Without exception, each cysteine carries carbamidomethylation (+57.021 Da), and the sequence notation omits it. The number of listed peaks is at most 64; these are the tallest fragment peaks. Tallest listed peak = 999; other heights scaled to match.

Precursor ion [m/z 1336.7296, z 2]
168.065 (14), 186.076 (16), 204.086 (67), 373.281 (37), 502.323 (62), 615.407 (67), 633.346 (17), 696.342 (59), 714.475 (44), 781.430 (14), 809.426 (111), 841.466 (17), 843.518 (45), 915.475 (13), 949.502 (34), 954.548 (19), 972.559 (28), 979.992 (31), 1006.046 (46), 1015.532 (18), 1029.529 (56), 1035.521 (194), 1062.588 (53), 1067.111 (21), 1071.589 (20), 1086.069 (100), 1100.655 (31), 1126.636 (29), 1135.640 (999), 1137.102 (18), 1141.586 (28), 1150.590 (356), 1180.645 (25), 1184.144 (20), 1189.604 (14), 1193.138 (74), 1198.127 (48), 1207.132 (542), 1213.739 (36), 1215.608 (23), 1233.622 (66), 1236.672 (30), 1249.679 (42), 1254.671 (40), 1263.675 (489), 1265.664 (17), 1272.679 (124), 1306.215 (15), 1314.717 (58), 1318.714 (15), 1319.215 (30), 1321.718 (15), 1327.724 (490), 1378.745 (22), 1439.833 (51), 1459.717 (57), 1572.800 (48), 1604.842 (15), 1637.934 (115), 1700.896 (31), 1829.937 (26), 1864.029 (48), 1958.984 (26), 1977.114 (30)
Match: SISDHRLPEPTPEIKEEVLEILK
Estimated confidence: almost certain
Elemental formula: C119H198N30O39
Calculated monoisotopic mass: 2671.4432 Da
Explained intensity: 85%
Bond coverage: 17 of 22
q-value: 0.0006
Observed mass: 2671.445 Da
Residues whose order the peaks leave open: S1-I2, S3-D4, P8-E9, P10-T11, P12-E13
Matched peaks: {"y3": 373.28, "y4": 502.32, "y5": 615.41, "b6": 696.34, "y6": 714.48, "a7": 781.43, "b7": 809.43, "y7": 843.52, "b16 2+": 915.48, "y8-H2O": 954.55, "y8": 972.56, "b17 2+": 979.99, "b18 2+": 1029.53, "b9": 1035.52, "y18 2+": 1067.11, "b19 2+": 1086.07, "y9": 1100.66, "y19-H2O 2+": 1126.64, "y19 2+": 1135.64, "b20-H2O 2+": 1141.59, "b20 2+": 1150.59, "y20-H2O 2+": 1184.14, "b21-H2O 2+": 1198.13, "b21 2+": 1207.13, "y10": 1213.74, "b11-H2O": 1215.61, "b11": 1233.62, "y21 2+": 1236.67, "b22-H2O 2+": 1254.67, "b22 2+": 1263.68, "parent-H2O 2+": 1327.72, "y12": 1439.83, "b13": 1459.72, "b14": 1572.80, "y14": 1637.93, "b15": 1700.90, "b16": 1829.94, "y16": 1864.03, "b17": 1958.98, "y17": 1977.11}

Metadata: This sample is of Arabidopsis thaliana origin. MIK2-HA immunopurified from 35S::MIK2-HA seedlings with anti-HA agarose, SDS-PAGE gel band in-gel trypsin digestion; nano-LC C18 60-min gradient, Orbitrap Fusion Lumos DDA with HCD-product-dependent EThcD for glycopeptides. Recorded for this sample: material: seedlings, MIK2-HA gel band; genotype: 35S::MIK2-HA overexpression; time: 2 weeks; medium: 1/2 MS plates; extract: anti-HA immunoprecipitation, in-gel trypsin digest. The digestion used trypsin. The instrument in this experiment was Orbitrap Fusion Lumos; ions were fragmented by HCD.